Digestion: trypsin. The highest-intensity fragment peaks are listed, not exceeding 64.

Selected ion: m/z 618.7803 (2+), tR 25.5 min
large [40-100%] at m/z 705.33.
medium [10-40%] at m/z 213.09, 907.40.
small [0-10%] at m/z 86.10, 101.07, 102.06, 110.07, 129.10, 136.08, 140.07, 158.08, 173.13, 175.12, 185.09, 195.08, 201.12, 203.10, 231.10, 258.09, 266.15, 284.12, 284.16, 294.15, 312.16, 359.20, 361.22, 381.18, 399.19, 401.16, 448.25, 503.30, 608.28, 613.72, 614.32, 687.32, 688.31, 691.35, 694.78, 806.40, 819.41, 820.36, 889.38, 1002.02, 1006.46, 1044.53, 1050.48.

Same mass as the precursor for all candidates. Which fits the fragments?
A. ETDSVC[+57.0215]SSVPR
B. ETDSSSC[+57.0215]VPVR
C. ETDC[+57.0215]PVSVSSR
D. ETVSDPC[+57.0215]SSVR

Candidate D: ETVSDPC[+57.0215]SSVR. b and y ions matched to peaks: 4 for A, 3 for B, 4 for C and 9 for D.

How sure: near certain, 99%
Peaks accounted for:
y1	175.12
y3	361.22
y4	448.25
y5	608.28
y6	705.33
y7	820.36
y8	907.40
y9	1006.46
b2	231.10
y6-H2O	687.32
y6-NH3	688.31
y8-H2O	889.38
b2-H2O	213.09
b3-H2O	312.16
b4-H2O	399.19
a1	102.06
a2	203.10
internal-TV-CO	173.13
internal-TV	201.12
internal-PC[+57.0215]	258.09